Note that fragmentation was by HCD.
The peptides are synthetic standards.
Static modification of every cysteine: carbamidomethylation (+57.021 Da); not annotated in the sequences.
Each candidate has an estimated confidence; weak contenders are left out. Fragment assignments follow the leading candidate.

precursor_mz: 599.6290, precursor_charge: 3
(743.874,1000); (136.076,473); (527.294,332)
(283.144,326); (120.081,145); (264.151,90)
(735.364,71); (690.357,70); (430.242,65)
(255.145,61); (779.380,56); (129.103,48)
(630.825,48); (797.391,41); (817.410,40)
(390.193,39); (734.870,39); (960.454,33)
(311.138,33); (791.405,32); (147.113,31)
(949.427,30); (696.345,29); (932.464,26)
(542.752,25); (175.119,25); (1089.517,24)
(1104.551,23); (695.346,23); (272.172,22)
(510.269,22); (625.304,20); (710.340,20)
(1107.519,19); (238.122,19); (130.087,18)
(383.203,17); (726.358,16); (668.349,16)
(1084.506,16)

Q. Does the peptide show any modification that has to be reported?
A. None.

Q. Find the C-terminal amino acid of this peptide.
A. That is arginine (R).

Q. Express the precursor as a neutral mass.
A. The calculation (m/z − 1.00728) × 3 returns 1795.865 Da.

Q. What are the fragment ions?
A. 175.12 is y1, 272.17 is y2, 430.24 is y4, 527.29 is y5, 264.15 is y5++, 690.36 is y6, 791.41 is y7, 1104.55 is y11, 630.83 is y12++, 695.35 is y13++, 743.87 is y14++, 817.41 is y15++, 311.14 is b2, 1107.52 is b10, 255.15 is y2-NH3, 510.27 is y5-NH3, 734.87 is y14-H2O++, 735.36 is y14-NH3++, 1089.52 is b10-H2O, 283.14 is a2, 383.20 is int(PER), 625.30 is int(PERAGN), 120.08 is immonium F, 136.08 is immonium Y

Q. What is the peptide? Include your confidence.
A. {"YFPERAGNATYPSAPR": "firm, 99%"}